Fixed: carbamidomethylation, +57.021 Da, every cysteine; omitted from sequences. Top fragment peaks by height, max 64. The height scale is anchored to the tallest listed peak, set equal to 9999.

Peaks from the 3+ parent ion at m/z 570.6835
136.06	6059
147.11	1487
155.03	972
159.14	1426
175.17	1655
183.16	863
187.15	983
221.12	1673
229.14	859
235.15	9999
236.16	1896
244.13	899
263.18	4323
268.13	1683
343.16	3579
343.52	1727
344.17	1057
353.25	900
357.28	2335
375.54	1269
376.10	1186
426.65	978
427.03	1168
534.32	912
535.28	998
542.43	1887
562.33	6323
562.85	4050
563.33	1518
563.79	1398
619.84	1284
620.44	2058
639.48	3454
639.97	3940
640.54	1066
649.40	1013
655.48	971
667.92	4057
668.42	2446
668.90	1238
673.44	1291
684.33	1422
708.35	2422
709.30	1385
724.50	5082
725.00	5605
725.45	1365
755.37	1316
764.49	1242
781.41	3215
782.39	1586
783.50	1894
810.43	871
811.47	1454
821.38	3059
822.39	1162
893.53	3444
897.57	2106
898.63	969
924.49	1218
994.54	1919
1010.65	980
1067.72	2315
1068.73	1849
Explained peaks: 235.15 = a2; 136.06 = imm(Y); 724.50 = y15++; 263.18 = b2; 667.92 = y14++; 639.48 = y13++; 357.28 = y3; 1067.72 = y11; 897.57 = y9; 783.50 = y8; 542.43 = y5; 1068.73 = y11 isotope; 147.11 = y1; 1010.65 = y10; 655.48 = y6; 898.63 = y9 isotope; 534.32 = y11++
Match: YVLGPLGLNGAIGKPIK (very high)
Modifications: none
Elemental formula: C81H136N20O20
Theoretical neutral mass: 1709.0240 Da
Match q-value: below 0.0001
Observed mass: 1709.029 Da

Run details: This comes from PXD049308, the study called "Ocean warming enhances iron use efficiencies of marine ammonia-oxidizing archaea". The sample was sourced from Nitrosopumilus maritimus SCM1. Experimental condition: strain: SCM1; material: whole cells; medium: trace metal clean medium with 1 mM ammonia. Protease for the digest: trypsin. The mass spectrometer was Orbitrap Fusion. Low-resolution MS/MS; allow 0.5 m/z on fragment masses.